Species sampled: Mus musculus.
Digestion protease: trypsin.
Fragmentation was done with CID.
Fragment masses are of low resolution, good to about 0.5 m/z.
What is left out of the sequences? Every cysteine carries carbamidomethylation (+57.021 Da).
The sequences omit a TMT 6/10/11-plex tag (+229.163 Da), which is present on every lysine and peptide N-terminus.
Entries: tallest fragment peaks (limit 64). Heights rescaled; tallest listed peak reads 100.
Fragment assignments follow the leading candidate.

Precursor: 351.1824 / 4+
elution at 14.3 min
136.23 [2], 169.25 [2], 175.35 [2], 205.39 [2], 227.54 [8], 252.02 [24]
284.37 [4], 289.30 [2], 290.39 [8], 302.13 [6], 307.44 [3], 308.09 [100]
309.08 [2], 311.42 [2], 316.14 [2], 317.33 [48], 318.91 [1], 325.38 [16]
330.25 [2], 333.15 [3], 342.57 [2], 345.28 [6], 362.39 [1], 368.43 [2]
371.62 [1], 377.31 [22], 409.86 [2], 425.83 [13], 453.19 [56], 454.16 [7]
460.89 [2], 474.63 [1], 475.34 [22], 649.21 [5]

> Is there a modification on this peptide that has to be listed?
No, nothing to report.

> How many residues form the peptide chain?
9 residues.

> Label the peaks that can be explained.
y_1 +R: 175.35
y_2 +D: 290.39
y_3 +Y: 453.19
y_3²⁺: 227.54
y_5 +PV: 649.21
y_5²⁺: 325.38
b_1 +D: 345.28
b_4²⁺ +HRD: 377.31
b_4³⁺: 252.02
b_5²⁺ +P: 425.83
b_6²⁺ +V: 475.34
a_1: 317.33
imm Y: 136.23
y_3+i: 454.16

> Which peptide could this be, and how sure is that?
DHRDPVYDR
Assignment confidence: 0.99
Competing matches: nothing close

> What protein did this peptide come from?
Nuclear receptor coactivator 5 (Ncoa5, Q91W39), residues 101 to 109.

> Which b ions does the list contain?
b1, b4, b5 and b6.

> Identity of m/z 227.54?
The peak at m/z 227.54 is assigned to y_3²⁺, which represents the last 3 residues (YDR), charge 2+.